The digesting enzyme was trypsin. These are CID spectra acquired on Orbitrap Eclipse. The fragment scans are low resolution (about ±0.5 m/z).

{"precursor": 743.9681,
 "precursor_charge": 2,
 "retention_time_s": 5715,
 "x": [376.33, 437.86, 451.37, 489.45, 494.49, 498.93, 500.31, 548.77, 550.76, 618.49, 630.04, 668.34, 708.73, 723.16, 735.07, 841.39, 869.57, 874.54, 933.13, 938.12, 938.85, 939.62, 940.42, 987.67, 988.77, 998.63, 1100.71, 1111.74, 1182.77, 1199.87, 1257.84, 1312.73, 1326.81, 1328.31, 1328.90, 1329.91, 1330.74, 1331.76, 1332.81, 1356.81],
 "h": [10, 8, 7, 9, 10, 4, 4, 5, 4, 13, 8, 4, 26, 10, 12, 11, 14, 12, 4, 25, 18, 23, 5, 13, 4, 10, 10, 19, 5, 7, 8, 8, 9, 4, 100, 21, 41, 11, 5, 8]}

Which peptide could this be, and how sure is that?
[TMTpro]-ALEQQILVLR
Assignment confidence: confident

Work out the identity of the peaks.
* 500.31 = y4
* 869.57 = y7
* 998.63 = y8
* 1111.74 = y9
* 376.33 = b1
* 489.45 = b2
* 618.49 = b3
* 874.54 = b5
* 987.67 = b6
* 1100.71 = b7
* 1199.87 = b8
* 1312.73 = b9
* 1182.77 = b8-NH3
* 735.07 = p-H2O^2
* 988.77 = b6 iso1

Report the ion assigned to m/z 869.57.
That peak, m/z 869.57, is y7: the last 7 residues (QQILVLR), charge 1+.